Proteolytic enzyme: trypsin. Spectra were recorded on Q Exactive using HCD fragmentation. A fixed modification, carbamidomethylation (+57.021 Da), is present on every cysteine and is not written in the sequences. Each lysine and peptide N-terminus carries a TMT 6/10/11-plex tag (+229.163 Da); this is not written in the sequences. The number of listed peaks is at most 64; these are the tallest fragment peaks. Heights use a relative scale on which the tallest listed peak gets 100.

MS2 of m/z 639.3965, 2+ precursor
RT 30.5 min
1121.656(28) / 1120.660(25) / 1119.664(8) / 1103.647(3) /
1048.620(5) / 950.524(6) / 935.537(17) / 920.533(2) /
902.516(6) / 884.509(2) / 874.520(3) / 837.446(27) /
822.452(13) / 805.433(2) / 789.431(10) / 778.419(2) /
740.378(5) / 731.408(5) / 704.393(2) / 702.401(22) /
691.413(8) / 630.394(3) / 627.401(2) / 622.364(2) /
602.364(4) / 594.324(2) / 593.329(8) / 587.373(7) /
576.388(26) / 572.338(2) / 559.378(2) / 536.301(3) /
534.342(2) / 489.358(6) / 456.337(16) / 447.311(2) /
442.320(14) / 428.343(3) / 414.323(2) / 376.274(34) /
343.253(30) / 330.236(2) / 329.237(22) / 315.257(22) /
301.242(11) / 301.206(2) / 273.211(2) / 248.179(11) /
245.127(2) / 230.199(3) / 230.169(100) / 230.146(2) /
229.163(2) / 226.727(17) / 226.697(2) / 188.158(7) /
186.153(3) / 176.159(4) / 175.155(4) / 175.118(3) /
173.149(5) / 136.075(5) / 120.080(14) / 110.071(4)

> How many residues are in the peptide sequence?
7 amino acid residues.

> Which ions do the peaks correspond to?
- tag ion, 230.169
- a1, 315.257
- b1, 343.253
- y1, 376.274
- a2, 428.343
- b2, 456.337
- y2, 489.358
- a3, 559.378
- y3, 576.388
- b3, 587.373
- prec-H2O++, 630.394
- y4, 691.413
- b4, 702.401
- b5, 789.431
- y5-NH3, 805.433
- y5, 822.452
- a6, 874.520
- b6-H2O, 884.509
- b6, 902.516
- y6, 935.537

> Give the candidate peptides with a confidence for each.
IIMDSIK
Confidence: high, 99%